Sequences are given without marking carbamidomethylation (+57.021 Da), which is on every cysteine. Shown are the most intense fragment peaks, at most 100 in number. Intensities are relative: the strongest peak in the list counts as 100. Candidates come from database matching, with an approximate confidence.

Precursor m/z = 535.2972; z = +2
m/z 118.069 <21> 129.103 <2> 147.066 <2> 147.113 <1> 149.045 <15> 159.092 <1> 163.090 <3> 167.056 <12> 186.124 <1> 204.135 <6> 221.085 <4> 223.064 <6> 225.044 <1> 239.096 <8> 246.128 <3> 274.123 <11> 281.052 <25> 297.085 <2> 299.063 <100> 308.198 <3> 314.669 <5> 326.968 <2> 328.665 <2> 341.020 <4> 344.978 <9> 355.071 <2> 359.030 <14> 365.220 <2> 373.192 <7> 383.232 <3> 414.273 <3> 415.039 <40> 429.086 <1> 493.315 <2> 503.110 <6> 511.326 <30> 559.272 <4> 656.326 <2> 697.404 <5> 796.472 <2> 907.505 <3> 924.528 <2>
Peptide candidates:
1) WSVWHKVK (confidence 80%)
Observed mass: 1068.580 Da
Identified fragments: 129.103 = y1-H2O, 147.113 = y1, 159.092 = Imm-W, 246.128 = a2, 274.123 = b2, 373.192 = b3, 511.326 = y4, 559.272 = b4, 697.404 = y5, 796.472 = y6

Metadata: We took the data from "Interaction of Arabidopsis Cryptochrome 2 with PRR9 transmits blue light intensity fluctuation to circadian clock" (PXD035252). The analysed material came from Arabidopsis thaliana. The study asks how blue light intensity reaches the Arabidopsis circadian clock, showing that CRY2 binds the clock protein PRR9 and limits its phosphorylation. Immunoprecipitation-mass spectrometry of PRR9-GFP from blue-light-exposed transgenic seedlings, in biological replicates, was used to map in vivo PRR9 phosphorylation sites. Conditions of this sample: genotype: PRR9:PRR9-GFP transgenic; material: seedlings; treatment: blue light 40 µmol m-2 s-1; time: 5 h blue light from ZT0 (ZT5); medium: MS medium with 3% sucrose; extract: GFP-Trap immunoprecipitation of PRR9-GFP, on-bead trypsin digest. The protease used was trypsin. Fragment spectra were generated by HCD and measured on Orbitrap Fusion Lumos.